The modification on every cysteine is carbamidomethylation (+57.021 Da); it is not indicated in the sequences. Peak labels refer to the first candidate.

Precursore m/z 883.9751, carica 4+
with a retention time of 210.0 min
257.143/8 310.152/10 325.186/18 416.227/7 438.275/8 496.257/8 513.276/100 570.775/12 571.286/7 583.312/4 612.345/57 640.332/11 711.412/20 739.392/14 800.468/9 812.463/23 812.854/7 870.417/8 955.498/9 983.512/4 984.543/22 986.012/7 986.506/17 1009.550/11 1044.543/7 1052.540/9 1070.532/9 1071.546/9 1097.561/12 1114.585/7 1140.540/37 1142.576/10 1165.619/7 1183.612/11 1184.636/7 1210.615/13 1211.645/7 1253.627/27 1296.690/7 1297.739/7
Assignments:
ion	m/z
y4	416.227
y5	513.276
y5²⁺	257.143
y6	612.345
y7	711.412
y8	812.463
y10	984.543
y13	1297.739
b5	640.332
b6	739.392
b11	1140.540
b11²⁺	570.775
b12	1253.627
y5-NH3	496.257
int PIN	325.186
First choice: (+43.01)-MSHLKVGSAADIPINISETDLSLLTATVVPPSGR (good, 90%)
Modifications: carbamylation on the N-terminus | Chemical formula: C153H258N42O51S | Calculated mass: 3531.8607 Da | Protein match: Filamin-A (FLNA, P21333) | Protein positions: 1960-1993 | Organism: Homo sapiens

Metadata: Origin (species): Homo sapiens. Experimental condition: material: saphenous vein tissue; clinical group: normal saphenous vein; extract: 4 M guanidine hydrochloride extract. Enzyme: trypsin. Peptides were fragmented with HCD.